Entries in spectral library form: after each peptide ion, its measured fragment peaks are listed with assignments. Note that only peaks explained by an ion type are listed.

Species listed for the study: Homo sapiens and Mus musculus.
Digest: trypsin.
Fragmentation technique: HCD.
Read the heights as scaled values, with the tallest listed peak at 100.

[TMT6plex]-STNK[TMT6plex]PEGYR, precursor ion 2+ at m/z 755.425
230.170 [100] = whole tag; 746.914 [99] = parent-NH3^2; 395.204 [74] = y3;
175.119 [45] = y1; 621.300 [28] = y5; 746.421 [28] = parent-H2O^2;
889.549 [18] = b4; 317.202 [17] = b1; 861.555 [17] = a4;
1193.646 [13] = y8; 445.278 [13] = b4^2; 549.320 [13] = b6-H2O^2;
1115.647 [12] = b6; 532.293 [11] = b3; 289.207 [11] = a1;
1092.595 [11] = y7; 558.327 [10] = b6^2; 418.250 [10] = b2;
978.558 [9] = y6; 961.524 [9] = y6-NH3; 1087.651 [8] = a6;
586.838 [8] = b7^2; 604.277 [7] = y5-NH3; 158.092 [6] = y1-NH3;
1075.564 [5] = y7-NH3; 390.254 [5] = a2; 597.322 [4] = y8^2;
489.783 [4] = y6^2; 546.801 [4] = y7^2; 378.177 [3] = y3-NH3;
284.124 [3] = internal-PEG; 338.185 [3] = y2; 514.288 [3] = b3-H2O
Conf.: 0.99